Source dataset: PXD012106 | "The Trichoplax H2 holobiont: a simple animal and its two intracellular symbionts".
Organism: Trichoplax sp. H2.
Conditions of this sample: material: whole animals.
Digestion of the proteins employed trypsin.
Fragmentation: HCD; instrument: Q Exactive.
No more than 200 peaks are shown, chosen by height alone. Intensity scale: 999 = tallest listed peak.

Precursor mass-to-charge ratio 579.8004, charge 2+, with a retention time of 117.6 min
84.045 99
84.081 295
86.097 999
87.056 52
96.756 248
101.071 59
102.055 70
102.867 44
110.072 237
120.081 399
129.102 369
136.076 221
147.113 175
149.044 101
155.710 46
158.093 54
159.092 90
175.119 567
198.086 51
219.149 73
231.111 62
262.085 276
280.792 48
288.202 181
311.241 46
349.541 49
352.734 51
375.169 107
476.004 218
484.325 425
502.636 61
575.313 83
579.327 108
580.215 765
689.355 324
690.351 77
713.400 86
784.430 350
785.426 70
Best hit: M(+15.99)NIANDPVLR, 99%
PTMs: oxidation on M1; Molecular formula: C48H83N15O16S; Theoretical neutral mass: 1157.5863 Da; Mass error: -0.0 ppm; Share of listed intensity explained: 41%; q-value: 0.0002; Observed mass: 1157.586 Da
Marked peaks:
immonium L/I: 86.10
y1: 175.12
y4: 484.33
y7: 784.43
b2: 262.09
y2: 288.20
b3: 375.17
y6: 713.40
y1-NH3: 158.09
immonium N: 87.06
b2-CH4SO: 198.09